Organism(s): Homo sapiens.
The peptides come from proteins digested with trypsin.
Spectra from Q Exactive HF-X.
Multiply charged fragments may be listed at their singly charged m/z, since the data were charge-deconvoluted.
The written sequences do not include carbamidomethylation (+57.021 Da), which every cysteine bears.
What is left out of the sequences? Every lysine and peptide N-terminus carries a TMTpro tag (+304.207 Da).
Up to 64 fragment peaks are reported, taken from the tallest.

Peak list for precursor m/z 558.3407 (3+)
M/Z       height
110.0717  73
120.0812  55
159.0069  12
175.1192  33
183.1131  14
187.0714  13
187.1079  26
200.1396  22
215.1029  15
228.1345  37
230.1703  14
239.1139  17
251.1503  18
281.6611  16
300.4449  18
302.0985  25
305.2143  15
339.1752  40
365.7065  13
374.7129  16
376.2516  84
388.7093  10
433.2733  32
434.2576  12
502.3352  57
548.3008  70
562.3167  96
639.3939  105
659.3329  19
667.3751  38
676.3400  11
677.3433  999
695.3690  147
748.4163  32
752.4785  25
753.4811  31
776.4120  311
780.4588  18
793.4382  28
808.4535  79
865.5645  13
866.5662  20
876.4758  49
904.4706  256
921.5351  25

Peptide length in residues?
12 residues in total.

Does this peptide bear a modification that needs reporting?
None to report.

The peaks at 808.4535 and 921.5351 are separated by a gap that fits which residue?
Gap of 113.0816 observed, consistent with residue mass 113.0841 for leucine or isoleucine (L/I).

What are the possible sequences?
#1 EGGFLLLHTLLR 0.99

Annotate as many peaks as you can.
y(1)+ +R 175.1192
y(4)+ +TLL 502.3352
y(5)+ +H 639.3939
y(6)+ +L 752.4785
y(7)+ +L 865.5645
b(1)+ +E 434.2576
b(3)+ +GG 548.3008
b(4)+ +F 695.3690
b(5)+ +L 808.4535
b(6)+ +L 921.5351
a(4)+ 667.3751
a(5)+ 780.4588
Imm-H 110.0717
Imm-F 120.0812
cleaved tag 305.2143

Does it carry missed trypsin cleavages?
Missed cleavages: none.